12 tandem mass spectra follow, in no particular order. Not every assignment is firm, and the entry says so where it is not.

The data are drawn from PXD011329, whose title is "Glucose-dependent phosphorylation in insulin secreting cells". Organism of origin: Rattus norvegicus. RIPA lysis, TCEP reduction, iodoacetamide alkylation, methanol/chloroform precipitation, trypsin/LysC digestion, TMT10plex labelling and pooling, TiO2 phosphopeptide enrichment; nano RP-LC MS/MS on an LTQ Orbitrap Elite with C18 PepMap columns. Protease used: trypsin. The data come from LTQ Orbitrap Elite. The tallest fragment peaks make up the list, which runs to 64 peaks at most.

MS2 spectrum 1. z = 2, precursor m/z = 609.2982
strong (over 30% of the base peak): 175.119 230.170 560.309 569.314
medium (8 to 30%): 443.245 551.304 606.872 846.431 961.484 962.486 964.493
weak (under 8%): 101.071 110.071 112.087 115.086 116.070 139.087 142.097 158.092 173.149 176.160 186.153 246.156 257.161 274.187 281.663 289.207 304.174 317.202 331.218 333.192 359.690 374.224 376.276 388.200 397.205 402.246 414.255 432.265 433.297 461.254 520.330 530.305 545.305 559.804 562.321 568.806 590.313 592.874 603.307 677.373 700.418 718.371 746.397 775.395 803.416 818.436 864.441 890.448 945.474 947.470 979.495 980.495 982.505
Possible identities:
  (tmt)-SGS(ph)FQGAVR (confidence 99%)
Theoretical neutral mass: 1216.5804 Da | Protein match: Plasma membrane calcium-transporting ATPase 3 (Atp2b3, Q64568)
Fragment assignments: y1+ at 175.12; y2+ at 274.19; y4+ at 402.25; y5+ at 530.31; y6+ at 677.37; b1+ at 317.20; b2+ at 374.22; y1-NH3+ at 158.09; y2-NH3+ at 257.16; y7-H3PO4+ at 746.40; y8-H3PO4+ at 803.42; b3-H3PO4+ at 443.25; b4-H3PO4+ at 590.31; b5-H3PO4+ at 718.37; b6-H3PO4+ at 775.40; b7-H3PO4+ at 846.43; a1+ at 289.21; parent-H3PO4++ at 560.31; imm. Q at 101.07; imm. R-NH3 at 112.09; intact tag at 230.17

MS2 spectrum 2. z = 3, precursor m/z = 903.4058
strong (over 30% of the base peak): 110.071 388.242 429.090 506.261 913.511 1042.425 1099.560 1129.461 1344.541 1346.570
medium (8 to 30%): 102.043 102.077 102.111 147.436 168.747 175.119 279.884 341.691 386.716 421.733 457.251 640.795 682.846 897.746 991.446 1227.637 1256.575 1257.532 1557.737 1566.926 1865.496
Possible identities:
  (tmt)-SAPASGAAAADQHSQSSC(cam)SSDTTER (confidence 90%)
Theoretical neutral mass: 2707.1943 Da | Protein match: YY1 associated factor 2 (Yaf2, D3ZII7)
Fragment assignments: y1+ at 175.12; y4+ at 506.26; y9+ at 1042.43; y10+ at 1129.46; y11+ at 1257.53; y12+ at 1344.54; b2+ at 388.24; b9+ at 913.51; b11+ at 1099.56; b12+ at 1227.64; b13++ at 682.85; parent-NH3+++ at 897.75; imm. H at 110.07

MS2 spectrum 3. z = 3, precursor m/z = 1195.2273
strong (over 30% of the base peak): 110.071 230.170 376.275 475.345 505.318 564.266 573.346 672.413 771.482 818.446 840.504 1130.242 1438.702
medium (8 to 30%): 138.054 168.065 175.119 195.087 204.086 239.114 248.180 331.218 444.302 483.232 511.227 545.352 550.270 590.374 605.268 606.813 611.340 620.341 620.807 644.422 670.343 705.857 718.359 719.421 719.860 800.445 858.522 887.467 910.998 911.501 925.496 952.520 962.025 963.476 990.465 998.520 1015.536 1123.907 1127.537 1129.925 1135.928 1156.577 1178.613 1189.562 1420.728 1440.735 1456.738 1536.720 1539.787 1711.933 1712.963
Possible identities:
  (tmt)-TLEVVS(ph)PSQSVTGSAGHTPYYQS(ph)PTDEK(tmt) (confidence 40%)
  (tmt)-TLEVVSPS(ph)QSVTGSAGHTPYYQS(ph)PTDEK(tmt) (confidence 35%)
  (tmt)-TLEVVSPSQS(ph)VTGSAGHTPYYQS(ph)PTDEK(tmt) (confidence 10%)
  (tmt)-TLEVVSPSQSVTGSAGHT(ph)PYYQS(ph)PTDEK(tmt) (confidence 5%)
The site of the modification is ambiguous.
Protein match: Microtubule-associated protein 1B (Map1b, P15205)
Fragment assignments for the leading candidate: y1+ at 376.28; y2+ at 505.32; y3+ at 620.34; y5+ at 818.45; b1+ at 331.22; b2+ at 444.30; b3+ at 573.35; b4+ at 672.41; b5+ at 771.48; y6-H3PO4+ at 887.47; y10-H3PO4+ at 1438.70; y10-H3PO4++ at 719.86; b6-H3PO4+ at 840.50; a3+ at 545.35; a4+ at 644.42; int(GH) at 195.09; int(HT) at 239.11; imm. H at 110.07; intact tag at 230.17

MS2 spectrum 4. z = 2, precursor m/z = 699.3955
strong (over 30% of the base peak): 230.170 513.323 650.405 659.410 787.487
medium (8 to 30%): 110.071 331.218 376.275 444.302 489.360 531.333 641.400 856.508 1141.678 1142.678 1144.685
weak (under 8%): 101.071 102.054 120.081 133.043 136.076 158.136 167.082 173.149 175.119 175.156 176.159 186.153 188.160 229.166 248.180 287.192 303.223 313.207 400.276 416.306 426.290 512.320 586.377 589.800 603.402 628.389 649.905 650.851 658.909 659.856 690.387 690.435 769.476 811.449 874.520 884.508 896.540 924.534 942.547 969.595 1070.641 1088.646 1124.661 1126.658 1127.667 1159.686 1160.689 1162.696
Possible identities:
  (tmt)-TLS(ph)PSNLK(tmt) (confidence 99%)
Theoretical neutral mass: 1396.7733 Da | Protein match: Microtubule-associated protein 7 (Map7, A0ABK0L9L9)
Fragment assignments: y1+ at 376.28; y2+ at 489.36; y3+ at 603.40; y4+ at 690.44; y5+ at 787.49; b1+ at 331.22; b2+ at 444.30; y3-NH3+ at 586.38; y5-H2O+ at 769.48; y6-H3PO4+ at 856.51; y7-H3PO4+ at 969.60; b2-H2O+ at 426.29; b3-H3PO4+ at 513.32; b6-H3PO4+ at 811.45; b7-H3PO4+ at 924.53; a1+ at 303.22; a2+ at 416.31; parent-H3PO4++ at 650.41; parent-H2O++ at 690.39; intact tag at 230.17

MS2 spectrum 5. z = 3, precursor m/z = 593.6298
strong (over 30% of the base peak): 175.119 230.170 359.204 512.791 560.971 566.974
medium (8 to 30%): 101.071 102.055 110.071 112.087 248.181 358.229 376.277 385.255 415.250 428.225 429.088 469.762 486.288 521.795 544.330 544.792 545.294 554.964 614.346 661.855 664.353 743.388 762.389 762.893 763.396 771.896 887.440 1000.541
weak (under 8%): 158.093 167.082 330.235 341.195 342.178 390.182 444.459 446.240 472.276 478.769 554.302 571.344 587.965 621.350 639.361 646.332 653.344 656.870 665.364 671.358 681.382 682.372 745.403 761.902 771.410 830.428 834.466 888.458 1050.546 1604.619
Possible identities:
  (tmt)-QGAQESGLPRS(ph)PSR (confidence 99%)
Theoretical neutral mass: 1777.8675 Da | Protein match: Vascular permeability factor (Vegfa, G8JLS5)
Fragment assignments: y1+ at 175.12; y3+ at 359.20; y6++ at 390.18; b1+ at 358.23; b2+ at 415.25; b3+ at 486.29; b4+ at 614.35; b5+ at 743.39; b6+ at 830.43; b7+ at 887.44; y1-NH3+ at 158.09; y3-H2O+ at 341.20; y3-NH3+ at 342.18; y4-H3PO4+ at 428.23; y6-H3PO4+ at 681.38; y9-H3PO4++ at 469.76; b11-H3PO4++ at 661.86; a1+ at 330.24; parent-H3PO4+++ at 560.97; imm. Q at 101.07; imm. E at 102.06; imm. R-NH3 at 112.09; intact tag at 230.17

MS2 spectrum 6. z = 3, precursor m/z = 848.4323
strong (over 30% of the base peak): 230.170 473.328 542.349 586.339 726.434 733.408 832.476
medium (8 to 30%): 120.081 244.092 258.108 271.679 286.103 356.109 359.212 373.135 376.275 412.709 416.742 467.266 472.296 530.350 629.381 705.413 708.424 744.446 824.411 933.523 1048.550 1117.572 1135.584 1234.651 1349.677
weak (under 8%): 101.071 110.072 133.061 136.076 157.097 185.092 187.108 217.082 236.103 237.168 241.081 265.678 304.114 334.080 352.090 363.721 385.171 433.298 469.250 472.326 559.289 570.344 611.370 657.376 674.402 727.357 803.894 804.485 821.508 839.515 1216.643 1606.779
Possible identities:
  (tmt)-ELNFVTDSVDQELPSS(ph)PK(tmt) (confidence 99%)
Theoretical neutral mass: 2542.2610 Da | Protein match: Centrosomal protein of 76 kDa (Cep76, A6IXV7)
Fragment assignments: y1+ at 376.28; y2+ at 473.33; y2++ at 237.17; y4+ at 727.36; y5+ at 824.41; y5++ at 412.71; y6++ at 469.25; b1+ at 359.21; b2+ at 472.30; b3+ at 586.34; b4+ at 733.41; b5+ at 832.48; b6+ at 933.52; b7+ at 1048.55; b8+ at 1135.58; b9+ at 1234.65; b10+ at 1349.68; b12+ at 1606.78; y3-H3PO4+ at 542.35; y3-H3PO4++ at 271.68; y4-H3PO4+ at 629.38; y5-H3PO4+ at 726.43; y5-H3PO4++ at 363.72; y6-H3PO4+ at 839.52; b8-H2O+ at 1117.57; b9-H2O+ at 1216.64; a4+ at 705.41; a5+ at 804.49; int(PS-CO) at 157.10; int(PS) at 185.09; int(SV) at 187.11; int(TD) at 217.08; int(DQ) at 244.09; int(QE) at 258.11; int(TDS-H2O) at 286.10; int(TDS) at 304.11; int(PSS(ph)-H2O) at 334.08; int(PSS(ph)) at 352.09; int(DQE) at 373.14; imm. Q at 101.07; imm. F at 120.08; intact tag at 230.17

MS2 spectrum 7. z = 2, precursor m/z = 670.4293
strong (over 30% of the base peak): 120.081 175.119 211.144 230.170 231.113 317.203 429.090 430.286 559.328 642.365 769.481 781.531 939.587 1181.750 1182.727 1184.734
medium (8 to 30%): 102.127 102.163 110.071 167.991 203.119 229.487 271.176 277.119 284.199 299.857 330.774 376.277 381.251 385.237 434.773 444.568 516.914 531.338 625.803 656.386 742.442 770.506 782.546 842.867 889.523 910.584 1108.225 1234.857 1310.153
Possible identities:
  (tmt)-SLEPIVALLR (confidence 99%)
Theoretical neutral mass: 1338.8438 Da | Protein match: Cellular inhibitor of PP2A (Cip2a, D3ZF50)
Fragment assignments: y1+ at 175.12; y7+ at 781.53; y8+ at 910.58; b1+ at 317.20; b2+ at 430.29; b3+ at 559.33; b4+ at 656.39; b5+ at 769.48; b7+ at 939.59; y2-NH3+ at 271.18; a3+ at 531.34; int(IVA) at 284.20; int(PIVA) at 381.25; intact tag at 230.17

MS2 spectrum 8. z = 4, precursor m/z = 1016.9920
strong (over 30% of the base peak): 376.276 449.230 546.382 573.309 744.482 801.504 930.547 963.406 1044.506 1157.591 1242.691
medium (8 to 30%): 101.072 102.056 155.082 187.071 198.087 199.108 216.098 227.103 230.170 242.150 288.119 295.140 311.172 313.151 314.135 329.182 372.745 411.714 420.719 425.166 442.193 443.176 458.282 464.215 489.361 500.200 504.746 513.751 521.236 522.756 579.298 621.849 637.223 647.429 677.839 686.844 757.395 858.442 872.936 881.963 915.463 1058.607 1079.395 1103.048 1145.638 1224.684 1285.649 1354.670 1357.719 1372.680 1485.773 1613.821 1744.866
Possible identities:
  (tmt)-EVDPSTGELQSLQMPES(ph)EGPSSLDPSQEGPTGLK(tmt) (confidence 35%)
  (tmt)-EVDPSTGELQSLQMPESEGPS(ph)SLDPSQEGPTGLK(tmt) (confidence 35%)
  (tmt)-EVDPSTGELQSLQMPESEGPSS(ph)LDPSQEGPTGLK(tmt) (confidence 30%)
The site of the modification is ambiguous.
Protein match: Sequestosome-1 (Sqstm1, O08623)
Fragment assignments for the leading candidate: y1+ at 376.28; y2+ at 489.36; y3+ at 546.38; y4+ at 647.43; y5+ at 744.48; y5++ at 372.75; y6+ at 801.50; y7+ at 930.55; y8+ at 1058.61; y9+ at 1145.64; y10+ at 1242.69; y10++ at 621.85; y11+ at 1357.72; b2+ at 458.28; b3+ at 573.31; b5+ at 757.40; b6+ at 858.44; b7+ at 915.46; b8+ at 1044.51; b9+ at 1157.59; b10+ at 1285.65; b11+ at 1372.68; b12+ at 1485.77; b13+ at 1613.82; b14+ at 1744.87; y10-H2O+ at 1224.68; b11-H2O+ at 1354.67; int(GP) at 155.08; int(GE) at 187.07; int(QS-H2O) at 198.09; int(PT) at 199.11; int(QS) at 216.10; int(PE) at 227.10; int(LQ) at 242.15; int(TGE) at 288.12; int(PSQ-H2O) at 295.14; int(LQS-H2O) at 311.17; int(PSQ) at 313.15; int(LQS) at 329.18; int(PSQE) at 442.19; imm. Q at 101.07; imm. E at 102.06; intact tag at 230.17

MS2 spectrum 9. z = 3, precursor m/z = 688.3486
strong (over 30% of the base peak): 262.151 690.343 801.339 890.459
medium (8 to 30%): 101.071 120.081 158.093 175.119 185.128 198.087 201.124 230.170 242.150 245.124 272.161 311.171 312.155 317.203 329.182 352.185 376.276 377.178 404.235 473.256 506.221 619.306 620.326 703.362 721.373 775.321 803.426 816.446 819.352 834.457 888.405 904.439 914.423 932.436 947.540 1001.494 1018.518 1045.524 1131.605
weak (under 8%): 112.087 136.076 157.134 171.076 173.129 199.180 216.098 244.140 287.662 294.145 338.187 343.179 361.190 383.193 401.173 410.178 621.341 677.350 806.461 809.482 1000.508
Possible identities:
  (tmt)-SSS(ph)FTLLQSLAIEDSR (confidence 95%)
Theoretical neutral mass: 2062.0187 Da | Protein match: HECT domain E3 ubiquitin protein ligase 4 (Hectd4, A0A8I5ZZM0)
Fragment assignments: y1+ at 175.12; y2+ at 262.15; y3+ at 377.18; y4+ at 506.22; y5+ at 619.31; y6+ at 690.34; y7+ at 803.43; y8+ at 890.46; y9+ at 1018.52; y10+ at 1131.61; b1+ at 317.20; b2+ at 404.24; b5+ at 819.35; b6+ at 932.44; b7+ at 1045.52; y1-NH3+ at 158.09; y2-H2O+ at 244.14; y2-NH3+ at 245.12; y9-H2O+ at 1000.51; y9-NH3+ at 1001.49; b3-H3PO4+ at 473.26; b4-H3PO4+ at 620.33; b5-H3PO4+ at 721.37; b5-H2O+ at 801.34; b6-H3PO4+ at 834.46; b6-H2O+ at 914.42; b7-H3PO4+ at 947.54; a6+ at 904.44; int(LA-CO) at 157.13; int(SL-CO) at 173.13; int(LA) at 185.13; int(QS-H2O) at 198.09; int(SL) at 201.12; int(QS) at 216.10; int(LQ) at 242.15; int(SLA) at 272.16; int(LQS-H2O) at 311.17; int(LQS) at 329.18; imm. Q at 101.07; imm. R-NH3 at 112.09; imm. F at 120.08; intact tag at 230.17

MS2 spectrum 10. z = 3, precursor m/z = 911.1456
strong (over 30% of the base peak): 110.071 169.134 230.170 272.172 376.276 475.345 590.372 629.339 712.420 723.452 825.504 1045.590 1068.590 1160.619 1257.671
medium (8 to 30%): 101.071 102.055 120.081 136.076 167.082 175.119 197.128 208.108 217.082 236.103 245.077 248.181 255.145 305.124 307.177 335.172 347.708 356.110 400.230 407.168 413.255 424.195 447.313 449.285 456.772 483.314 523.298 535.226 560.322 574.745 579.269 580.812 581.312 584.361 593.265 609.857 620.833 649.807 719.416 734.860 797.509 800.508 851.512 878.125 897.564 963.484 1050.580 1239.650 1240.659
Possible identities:
  (tmt)-GPVTQLSSS(ph)PVLPNGHQPLLQPR (confidence 60%)
  (tmt)-GPVTQLSS(ph)SPVLPNGHQPLLQPR (confidence 30%)
  another sequence or form (confidence 10%)
The site of the modification is ambiguous.
Fragment assignments for the leading candidate: y1+ at 175.12; y2+ at 272.17; y3+ at 400.23; y6+ at 723.45; y7+ at 851.51; y9+ at 1045.59; y9++ at 523.30; b3+ at 483.31; b4+ at 584.36; b5+ at 712.42; b6+ at 825.50; y2-NH3+ at 255.15; y11-NH3+ at 1239.65; b9-H3PO4+ at 1068.59; a6+ at 797.51; imm. Q at 101.07; imm. H at 110.07; intact tag at 230.17; y11-NH3+ M+1 at 1240.66

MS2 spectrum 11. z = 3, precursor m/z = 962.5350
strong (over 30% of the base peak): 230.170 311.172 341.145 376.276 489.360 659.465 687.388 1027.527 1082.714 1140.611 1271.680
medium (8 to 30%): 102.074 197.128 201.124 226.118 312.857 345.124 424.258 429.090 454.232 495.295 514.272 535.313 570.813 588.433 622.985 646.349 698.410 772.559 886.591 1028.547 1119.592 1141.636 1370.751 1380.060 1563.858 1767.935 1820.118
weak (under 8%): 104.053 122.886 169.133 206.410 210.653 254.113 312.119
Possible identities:
  (ac)-ASEK(tmt)PQDLMVTC(cam)TAPVNIAVIK(tmt) (confidence 90%)
Theoretical neutral mass: 2884.5808 Da | Protein match: Diphosphomevalonate decarboxylase (Mvd, Q62967)
Fragment assignments: y1+ at 376.28; y2+ at 489.36; y3+ at 588.43; y4+ at 659.47; y6+ at 886.59; y8+ at 1082.71; b4+ at 687.39; b7+ at 1027.53; b7++ at 514.27; b8+ at 1140.61; b8++ at 570.81; b3-H2O+ at 312.12; int(PV-CO) at 169.13; int(PV) at 197.13; int(VT) at 201.12; int(PQ) at 226.12; int(PVN) at 311.17; int(PQD) at 341.15; int(PVNI) at 424.26; int(PQDL) at 454.23; int(PVNIA) at 495.30; imm. M at 104.05; intact tag at 230.17

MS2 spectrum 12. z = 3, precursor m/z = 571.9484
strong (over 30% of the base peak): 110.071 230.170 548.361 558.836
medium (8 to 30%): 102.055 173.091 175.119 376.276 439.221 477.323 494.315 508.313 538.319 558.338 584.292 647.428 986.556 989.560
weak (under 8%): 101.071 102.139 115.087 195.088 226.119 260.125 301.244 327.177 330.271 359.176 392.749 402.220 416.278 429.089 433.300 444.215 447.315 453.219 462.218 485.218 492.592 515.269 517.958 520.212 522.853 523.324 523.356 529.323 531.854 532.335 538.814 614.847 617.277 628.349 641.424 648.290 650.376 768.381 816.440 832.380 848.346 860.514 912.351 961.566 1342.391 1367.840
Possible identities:
  (tmt)-M(ox)SDS(ph)PSHVATK(tmt) (confidence 70%)
  (tmt)-M(ox)S(ph)DSPSHVATK(tmt) (confidence 20%)
  (tmt)-M(ox)SDSPS(ph)HVATK(tmt) (confidence 5%)
The site of the modification is ambiguous.
Protein match: HEAT repeat containing 5B (Heatr5b, A0ABK0LGW6)
Fragment assignments for the leading candidate: y1+ at 376.28; y2+ at 477.32; y3+ at 548.36; y4+ at 647.43; y5++ at 392.75; b3-CH4SO+ at 515.27; b4-H3PO4+ at 648.29; b7-H3PO4++ at 485.22; imm. H at 110.07; intact tag at 230.17